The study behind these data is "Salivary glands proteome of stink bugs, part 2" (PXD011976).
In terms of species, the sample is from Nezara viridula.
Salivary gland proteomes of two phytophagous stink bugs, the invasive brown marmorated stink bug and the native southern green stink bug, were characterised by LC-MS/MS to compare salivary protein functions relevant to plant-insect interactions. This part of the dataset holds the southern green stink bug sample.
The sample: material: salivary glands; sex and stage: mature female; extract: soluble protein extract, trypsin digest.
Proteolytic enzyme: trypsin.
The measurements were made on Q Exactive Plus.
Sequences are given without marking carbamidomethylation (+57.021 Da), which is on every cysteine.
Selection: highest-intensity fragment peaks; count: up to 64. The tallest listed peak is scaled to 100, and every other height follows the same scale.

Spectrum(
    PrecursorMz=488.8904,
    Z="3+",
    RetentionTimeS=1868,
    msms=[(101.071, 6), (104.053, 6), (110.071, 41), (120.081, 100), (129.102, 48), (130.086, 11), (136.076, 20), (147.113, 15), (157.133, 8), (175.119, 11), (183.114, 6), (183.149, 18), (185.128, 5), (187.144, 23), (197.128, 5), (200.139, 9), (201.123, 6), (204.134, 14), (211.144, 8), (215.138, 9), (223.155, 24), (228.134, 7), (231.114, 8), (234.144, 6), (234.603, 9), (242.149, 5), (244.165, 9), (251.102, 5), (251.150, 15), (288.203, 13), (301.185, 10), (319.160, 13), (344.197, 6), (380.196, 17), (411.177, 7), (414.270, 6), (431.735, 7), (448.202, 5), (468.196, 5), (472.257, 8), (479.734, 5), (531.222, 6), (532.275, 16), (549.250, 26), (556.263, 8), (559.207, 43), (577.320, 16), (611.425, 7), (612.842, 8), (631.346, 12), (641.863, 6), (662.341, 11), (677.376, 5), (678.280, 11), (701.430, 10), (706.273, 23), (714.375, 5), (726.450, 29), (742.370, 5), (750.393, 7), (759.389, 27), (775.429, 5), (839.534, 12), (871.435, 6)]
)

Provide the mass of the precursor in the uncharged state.
That works out to 1463.649 Da: (m/z − 1.00728) × 3.

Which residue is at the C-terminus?
It is lysine (K).

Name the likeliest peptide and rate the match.
HGFCGFPITEN(+0.98)GK [99%]

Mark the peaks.
m/z 110.071: Imm-H
m/z 120.081: Imm-F
m/z 129.102: y1-H2O
m/z 130.086: y1-NH3
m/z 147.113: y1
m/z 183.149: PI-CO internal
m/z 187.144: IT-CO internal
m/z 197.128: IT-H2O internal
m/z 204.134: y2
m/z 211.144: PI internal
m/z 215.138: IT internal
m/z 319.160: y3
m/z 380.196: y7++
m/z 448.202: y4
m/z 549.250: y5
m/z 556.263: PITEN(+0.98) internal
m/z 559.207: b5
m/z 662.341: y6
m/z 678.280: a6
m/z 706.273: b6
m/z 759.389: y7

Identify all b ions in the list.
b5 and b6.

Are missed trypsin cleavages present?
There are none.

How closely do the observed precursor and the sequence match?
The m/z calculates to 488.8907, so the error is -0.7 ppm.

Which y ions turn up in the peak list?
y1, y2, y3, y4, y5, y6 and y7.